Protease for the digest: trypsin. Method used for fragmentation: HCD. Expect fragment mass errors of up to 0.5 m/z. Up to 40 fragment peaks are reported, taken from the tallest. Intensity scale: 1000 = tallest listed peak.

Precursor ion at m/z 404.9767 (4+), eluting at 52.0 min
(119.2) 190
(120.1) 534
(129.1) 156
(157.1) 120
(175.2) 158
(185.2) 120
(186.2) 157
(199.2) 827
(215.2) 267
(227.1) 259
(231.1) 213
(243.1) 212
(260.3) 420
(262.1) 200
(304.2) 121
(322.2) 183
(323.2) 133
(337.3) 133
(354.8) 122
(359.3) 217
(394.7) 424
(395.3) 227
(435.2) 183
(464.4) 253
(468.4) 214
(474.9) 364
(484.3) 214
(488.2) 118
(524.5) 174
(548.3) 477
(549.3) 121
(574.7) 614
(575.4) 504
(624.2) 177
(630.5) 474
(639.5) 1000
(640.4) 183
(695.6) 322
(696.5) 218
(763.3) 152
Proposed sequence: LILETVK(+57.02)EDSKER - 65%
Marked peaks: y_1-H2O = 157.1, y_1 = 175.2, a_2 = 199.2, b_2 = 227.1, y_4(2+) = 260.3, y_2 = 304.2, b_3-H2O = 322.2, y_11(3+) = 464.4, y_7(2+) = 474.9, y_8(2+) = 524.5, y_9(2+) = 574.7, y_10(2+) = 639.5, y_11(2+) = 695.6, y_6 = 763.3